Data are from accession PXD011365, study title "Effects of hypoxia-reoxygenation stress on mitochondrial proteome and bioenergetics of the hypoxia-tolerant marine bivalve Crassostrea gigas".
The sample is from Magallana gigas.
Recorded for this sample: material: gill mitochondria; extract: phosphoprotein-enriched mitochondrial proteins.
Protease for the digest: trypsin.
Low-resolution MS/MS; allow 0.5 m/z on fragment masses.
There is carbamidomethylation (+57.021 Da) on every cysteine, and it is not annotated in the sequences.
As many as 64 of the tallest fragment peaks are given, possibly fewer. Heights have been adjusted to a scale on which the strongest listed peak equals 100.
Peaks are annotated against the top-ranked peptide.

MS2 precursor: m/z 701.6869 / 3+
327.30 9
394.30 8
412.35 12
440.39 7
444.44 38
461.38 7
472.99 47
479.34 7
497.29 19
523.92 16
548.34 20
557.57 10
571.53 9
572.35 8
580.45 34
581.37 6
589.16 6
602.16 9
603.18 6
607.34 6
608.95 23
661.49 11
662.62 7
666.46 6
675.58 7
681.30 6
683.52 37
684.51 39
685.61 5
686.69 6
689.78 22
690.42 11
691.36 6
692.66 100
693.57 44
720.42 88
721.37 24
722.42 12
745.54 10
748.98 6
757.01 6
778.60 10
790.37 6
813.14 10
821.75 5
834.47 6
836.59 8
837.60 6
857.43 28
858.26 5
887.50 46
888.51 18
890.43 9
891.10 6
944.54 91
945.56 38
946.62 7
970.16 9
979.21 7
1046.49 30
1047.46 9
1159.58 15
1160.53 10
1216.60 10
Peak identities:
461.38 y4
548.34 y5 +S
661.49 y6 +I
790.37 y7 +E
887.50 y8 +P
444.44 y8^2
944.54 y9 +G
472.99 y9^2
692.66 y14^2
748.98 y15^2 +I
607.34 b5
720.42 b6 +I
1046.49 b10
523.92 b10^2
1159.58 b11 +I
580.45 b11^2
1216.60 b12 +G
608.95 b12^2
778.60 b15^2 +PEI
683.52 y14-18^2
857.43 b8-17
571.53 b11-18^2
813.14 b16-18^2
970.16 b19-18^2
721.37 b6 13C
858.26 b8-17 13C
888.51 y8 13C
945.56 y9 13C
1047.46 b10 13C
1160.53 b11 13C
Possible peptides:
* QMVTM[Oxidation]IPGDGIGPEISQSVK [0.55]
* QM[Oxidation]VTMIPGDGIGPEISQSVK [0.45]
The site of the modification is ambiguous.
Neutral mass: 2102.039 Da